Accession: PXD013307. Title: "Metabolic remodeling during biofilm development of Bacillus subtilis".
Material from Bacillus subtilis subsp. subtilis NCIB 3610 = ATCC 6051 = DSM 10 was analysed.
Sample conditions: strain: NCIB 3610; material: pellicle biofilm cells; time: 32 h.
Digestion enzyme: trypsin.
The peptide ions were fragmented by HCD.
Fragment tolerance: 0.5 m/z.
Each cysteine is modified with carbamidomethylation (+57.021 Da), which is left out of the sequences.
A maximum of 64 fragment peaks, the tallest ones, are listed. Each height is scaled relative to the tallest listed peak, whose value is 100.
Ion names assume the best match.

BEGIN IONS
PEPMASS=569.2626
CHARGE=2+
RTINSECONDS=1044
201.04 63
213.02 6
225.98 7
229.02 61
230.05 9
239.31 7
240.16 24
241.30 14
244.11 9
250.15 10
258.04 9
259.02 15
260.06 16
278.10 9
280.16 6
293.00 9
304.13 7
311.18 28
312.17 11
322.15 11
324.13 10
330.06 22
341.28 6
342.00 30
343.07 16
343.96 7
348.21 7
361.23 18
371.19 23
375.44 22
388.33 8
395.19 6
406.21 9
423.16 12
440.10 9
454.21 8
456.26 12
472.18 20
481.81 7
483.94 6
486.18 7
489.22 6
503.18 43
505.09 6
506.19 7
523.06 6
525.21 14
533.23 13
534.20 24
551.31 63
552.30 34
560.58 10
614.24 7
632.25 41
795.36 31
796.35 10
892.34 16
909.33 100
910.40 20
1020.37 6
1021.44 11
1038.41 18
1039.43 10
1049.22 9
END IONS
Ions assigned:
- y2 +ER, 304.13
- y4 +QA, 503.18
- y5 +E, 632.25
- y6 +Y, 795.36
- y7 +N, 909.33
- y8 +E, 1038.41
- b2 +VE, 229.02
- b3 +N, 343.07
- b4 +Y, 506.19
- y4-NH3, 486.18
- y5-H2O, 614.24
- y7-NH3, 892.34
- y8-H2O, 1020.37
- b4-NH3, 489.22
- a2, 201.04
- y6 isotope, 796.35
- y7 isotope, 910.40
- y8 isotope, 1039.43
Candidate: VENYEQAER
ID confidence: 99%
Mods: none | Chemical formula: C47H72N14O19 | Theoretical neutral mass: 1136.5098 Da | Precursor error: +0.7 ppm | Protein match: Glutamate-1-semialdehyde 2,1-aminomutase 2 (gsaB, P71084) | Position in protein: 366-374 | Species: Bacillus subtilis